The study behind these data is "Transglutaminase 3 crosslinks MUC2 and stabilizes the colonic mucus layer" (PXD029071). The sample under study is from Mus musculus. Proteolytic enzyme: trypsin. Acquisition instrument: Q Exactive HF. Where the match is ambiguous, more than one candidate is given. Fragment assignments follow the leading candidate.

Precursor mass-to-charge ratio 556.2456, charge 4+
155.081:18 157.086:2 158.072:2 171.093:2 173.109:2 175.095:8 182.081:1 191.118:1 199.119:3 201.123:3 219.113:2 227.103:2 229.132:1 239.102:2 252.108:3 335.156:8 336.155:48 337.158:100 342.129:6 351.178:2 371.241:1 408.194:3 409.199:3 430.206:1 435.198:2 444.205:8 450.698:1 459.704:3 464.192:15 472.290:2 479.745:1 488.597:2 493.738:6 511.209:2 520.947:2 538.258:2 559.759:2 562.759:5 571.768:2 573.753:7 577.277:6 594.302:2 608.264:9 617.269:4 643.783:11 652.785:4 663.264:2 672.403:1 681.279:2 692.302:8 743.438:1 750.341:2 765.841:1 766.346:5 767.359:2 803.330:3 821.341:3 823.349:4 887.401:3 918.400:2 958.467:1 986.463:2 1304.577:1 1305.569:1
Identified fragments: 464.19 y3 +EC(+57.02)R, 577.28 y4 +I, 692.30 y5 +D, 821.34 y6 +E, 918.40 y7 +P, 459.70 y7++, 750.34 b6, 887.40 b7 +H, 444.21 b7++, 986.46 b8 +V, 493.74 b8++, 573.75 b9++ +C(+57.02), 617.27 b10++ +S, 1304.58 b11 +A, 652.79 b11++, 765.84 b13++ +PE, 823.35 b14++ +D, 803.33 y6-H2O, 450.70 y7-H2O++, 435.20 b7-H2O++, 608.26 b10-H2O++, 643.78 b11-H2O++, 342.13 PED internal, 1305.57 b11 iso1
Ranked matches:
- DRETFTHVC(+57.02)SAPEDIEC(+57.02)R, firm
Modifications: carbamidomethylation on C9 and carbamidomethylation on C17
Monoisotopic mass: 2220.9528 Da
Mass error: +0.2 ppm
Matched intensity: 30%
Backbone bonds with an ion: 10 of 17
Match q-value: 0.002
Specificity: one end was not made by the enzyme
Residues whose order the peaks leave open: D1-T6, E16-R18